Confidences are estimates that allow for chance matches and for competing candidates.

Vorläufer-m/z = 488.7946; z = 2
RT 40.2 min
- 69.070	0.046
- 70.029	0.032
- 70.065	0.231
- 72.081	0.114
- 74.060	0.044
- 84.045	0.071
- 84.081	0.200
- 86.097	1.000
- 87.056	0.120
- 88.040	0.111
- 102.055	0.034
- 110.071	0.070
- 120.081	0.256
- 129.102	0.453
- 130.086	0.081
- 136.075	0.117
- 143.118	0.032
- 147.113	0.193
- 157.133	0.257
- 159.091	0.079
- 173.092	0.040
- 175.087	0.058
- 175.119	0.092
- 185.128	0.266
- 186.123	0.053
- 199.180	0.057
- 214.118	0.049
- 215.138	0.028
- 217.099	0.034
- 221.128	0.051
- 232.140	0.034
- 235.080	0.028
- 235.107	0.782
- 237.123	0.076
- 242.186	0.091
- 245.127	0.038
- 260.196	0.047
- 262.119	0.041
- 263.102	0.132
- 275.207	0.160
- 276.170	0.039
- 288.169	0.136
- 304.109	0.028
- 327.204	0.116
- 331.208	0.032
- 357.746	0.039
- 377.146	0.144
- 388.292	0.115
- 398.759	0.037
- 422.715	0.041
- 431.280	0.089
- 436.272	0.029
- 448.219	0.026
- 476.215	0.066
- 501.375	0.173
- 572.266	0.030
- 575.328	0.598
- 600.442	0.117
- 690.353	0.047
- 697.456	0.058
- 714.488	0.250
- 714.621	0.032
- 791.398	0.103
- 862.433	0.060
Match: DFNVILKK [firm]
Mods: none | Chemical formula: C46H77N11O12 | Error: -0.7 ppm | Matched intensity: 62% | Bond coverage: 7 of 7 | Order taken from the database: none
Peaks accounted for: y_1+ (147.113); y_2+ (275.207); y_3+ (388.292); y_4+ (501.375); y_5+ (600.442); y_6+ (714.488); y_6++ (357.746); y_7++ (431.280); b_2+ (263.102); b_3+ (377.146); b_4+ (476.215); y_1-H2O+ (129.102); y_1-NH3+ (130.086); y_6-NH3+ (697.456); b_5-NH3+ (572.266); a_1+ (88.040); a_2+ (235.107); a_4+ (448.219); internal-NV-CO (186.123); internal-NV (214.118); internal-LK (242.186); internal-FN (262.119); internal-NVI (327.204); immonium V (72.081); immonium K-NH3 (84.081); immonium L/I (86.097); immonium N (87.056); immonium F (120.081)

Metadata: In terms of species, the sample is from Maribacter sp. MAR_2009_72. Recorded for this sample: strain: MAR_2009_72 (DSM 29384); material: cells; medium: HaHa_100V with 0.3 g/L casamino acids; treatment: galactose; dose: 2 g/L; time: harvest at OD600 0.25. Protease: trypsin. Mass spectrometer: Q Exactive HF. Fragmentation method: HCD.